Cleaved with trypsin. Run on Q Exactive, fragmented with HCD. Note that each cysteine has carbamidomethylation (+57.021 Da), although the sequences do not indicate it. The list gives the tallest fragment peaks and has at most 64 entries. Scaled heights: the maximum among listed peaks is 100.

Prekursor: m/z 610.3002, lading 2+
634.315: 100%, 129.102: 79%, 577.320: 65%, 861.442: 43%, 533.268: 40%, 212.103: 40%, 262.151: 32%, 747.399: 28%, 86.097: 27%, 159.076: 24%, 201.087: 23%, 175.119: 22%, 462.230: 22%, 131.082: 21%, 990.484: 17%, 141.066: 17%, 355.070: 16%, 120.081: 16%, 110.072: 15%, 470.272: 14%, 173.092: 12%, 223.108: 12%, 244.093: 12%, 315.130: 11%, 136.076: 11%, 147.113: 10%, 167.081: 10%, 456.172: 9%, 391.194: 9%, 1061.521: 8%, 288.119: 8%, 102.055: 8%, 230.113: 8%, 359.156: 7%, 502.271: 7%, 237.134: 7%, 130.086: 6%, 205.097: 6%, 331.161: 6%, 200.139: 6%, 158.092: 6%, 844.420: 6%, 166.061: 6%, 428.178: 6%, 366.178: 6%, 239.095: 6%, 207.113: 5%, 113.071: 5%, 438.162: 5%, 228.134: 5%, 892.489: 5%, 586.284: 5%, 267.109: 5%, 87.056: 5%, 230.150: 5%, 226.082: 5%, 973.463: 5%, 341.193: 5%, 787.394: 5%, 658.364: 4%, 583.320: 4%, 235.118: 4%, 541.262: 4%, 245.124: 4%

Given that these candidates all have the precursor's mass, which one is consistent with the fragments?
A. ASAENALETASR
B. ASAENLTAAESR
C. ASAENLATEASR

Candidate B.

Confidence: near certain
What each peak is:
mz,ion
86.097,Imm-L/I
87.056,Imm-N
102.055,Imm-E
131.082,a2
141.066,b2-H2O
158.092,y1-NH3
159.076,b2
173.092,TA internal
175.119,y1
200.139,NL-CO internal
201.087,AE internal
212.103,b3-H2O
226.082,EN-H2O internal
228.134,NL internal
230.113,b3
244.093,EN internal
245.124,y2-NH3
262.151,y2
288.119,SAE internal
315.130,AEN internal
331.161,a4
359.156,b4
391.194,y3
456.172,b5-NH3
462.230,y4
533.268,y5
586.284,b6
634.315,y6
747.399,y7
844.420,y8-NH3
861.442,y8
973.463,y9-NH3
990.484,y9
1061.521,y10